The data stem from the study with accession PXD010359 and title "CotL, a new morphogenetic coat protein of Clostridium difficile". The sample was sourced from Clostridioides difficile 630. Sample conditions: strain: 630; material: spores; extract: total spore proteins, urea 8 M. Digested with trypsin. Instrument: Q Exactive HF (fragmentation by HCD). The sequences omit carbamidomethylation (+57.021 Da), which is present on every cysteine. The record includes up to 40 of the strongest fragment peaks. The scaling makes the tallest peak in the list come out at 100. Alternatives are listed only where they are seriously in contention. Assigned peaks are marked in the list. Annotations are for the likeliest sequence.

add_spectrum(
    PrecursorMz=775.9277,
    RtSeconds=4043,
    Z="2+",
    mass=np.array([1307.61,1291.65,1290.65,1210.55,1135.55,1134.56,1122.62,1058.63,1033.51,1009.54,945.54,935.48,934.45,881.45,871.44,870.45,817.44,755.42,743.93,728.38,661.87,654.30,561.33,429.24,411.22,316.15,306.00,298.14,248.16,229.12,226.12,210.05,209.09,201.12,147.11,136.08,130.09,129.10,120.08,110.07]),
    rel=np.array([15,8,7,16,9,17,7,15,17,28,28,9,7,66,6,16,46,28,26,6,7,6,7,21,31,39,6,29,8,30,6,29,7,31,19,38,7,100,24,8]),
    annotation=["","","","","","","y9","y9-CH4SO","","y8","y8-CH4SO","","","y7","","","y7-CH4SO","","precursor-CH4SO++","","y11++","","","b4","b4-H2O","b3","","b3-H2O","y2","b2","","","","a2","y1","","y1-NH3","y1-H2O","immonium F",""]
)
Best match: VESLIKPIEM[Oxidation]FTK
Confidence: very strong
Elemental formula: C71H119N15O21S
Error: -1.1 ppm
Protein match: Isochorismatase (CD630_14010, Q18BR6)
Protein positions: 53-65
Taxon: Clostridioides difficile